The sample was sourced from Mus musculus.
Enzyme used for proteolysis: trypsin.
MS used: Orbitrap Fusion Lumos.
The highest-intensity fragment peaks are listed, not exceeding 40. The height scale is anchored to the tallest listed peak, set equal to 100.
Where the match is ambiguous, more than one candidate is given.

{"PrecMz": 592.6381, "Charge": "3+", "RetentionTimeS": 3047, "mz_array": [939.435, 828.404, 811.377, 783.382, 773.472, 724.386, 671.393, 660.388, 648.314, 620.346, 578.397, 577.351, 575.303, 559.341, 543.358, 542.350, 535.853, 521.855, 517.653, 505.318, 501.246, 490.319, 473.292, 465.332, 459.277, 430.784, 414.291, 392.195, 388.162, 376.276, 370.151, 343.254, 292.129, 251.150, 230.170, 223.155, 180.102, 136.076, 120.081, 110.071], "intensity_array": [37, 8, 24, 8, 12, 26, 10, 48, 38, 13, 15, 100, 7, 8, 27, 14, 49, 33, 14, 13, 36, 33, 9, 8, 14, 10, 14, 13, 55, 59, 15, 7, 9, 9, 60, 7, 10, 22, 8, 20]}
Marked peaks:
mz,ion
376.276,y1
490.319,y2
577.351,y3
724.386,y4
388.162,b3
501.246,b4
648.314,b5
811.377,b6
939.435,b7
473.292,y2-17
559.341,y3-18
660.388,y4-64
773.472,y5-64
370.151,b3-18
783.382,a6
223.155,internal HI-28
251.150,internal HI
292.129,internal YQ
110.071,Imm-H
120.081,Imm-F
136.076,Imm-Y
230.170,tag ion
Rank 1: SYHIFYQIM[Oxidation]SNK[TMT6plex] (0.99)
Formula: C79[13C]4H123N18[15N]O22S; Calculated mass: 1774.8915 Da; Mass error: +0.5 ppm; Share of listed intensity explained: 70%; Backbone bonds with an ion: 9 of 11; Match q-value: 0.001; Order not fixed by the main ion series: S1-H3